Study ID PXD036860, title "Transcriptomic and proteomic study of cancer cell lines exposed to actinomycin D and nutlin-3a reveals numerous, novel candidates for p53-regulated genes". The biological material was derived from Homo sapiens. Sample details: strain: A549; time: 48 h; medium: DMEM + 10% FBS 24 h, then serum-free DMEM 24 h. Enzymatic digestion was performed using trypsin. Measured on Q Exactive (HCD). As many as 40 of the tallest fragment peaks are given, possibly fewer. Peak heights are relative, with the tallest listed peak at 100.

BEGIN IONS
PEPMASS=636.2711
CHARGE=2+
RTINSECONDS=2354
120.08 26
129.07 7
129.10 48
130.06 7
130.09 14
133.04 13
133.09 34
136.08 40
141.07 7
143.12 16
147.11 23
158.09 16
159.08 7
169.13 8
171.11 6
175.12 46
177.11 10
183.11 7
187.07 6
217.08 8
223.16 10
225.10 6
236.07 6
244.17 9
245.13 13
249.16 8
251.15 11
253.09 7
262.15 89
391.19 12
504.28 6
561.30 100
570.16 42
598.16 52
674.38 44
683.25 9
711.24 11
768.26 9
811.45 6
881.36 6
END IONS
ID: C[Pyro-carbamidomethyl]DSDHLGLESR
Estimated confidence: leaning
Precursor neutral mass: 1270.528 Da
Interpreted peaks:
y1	175.12
y2	262.15
y3	391.19
y4	504.28
y5	561.30
y6	674.38
y7	811.45
b5	598.16
b6	711.24
b7	768.26
y1-NH3	158.09
y2-NH3	245.13
a5	570.16
a6	683.25
LG-CO internal	143.12
LG internal	171.11
ES internal	217.08
HL-CO internal	223.16
DH-CO internal	225.10
HL internal	251.15
DH internal	253.09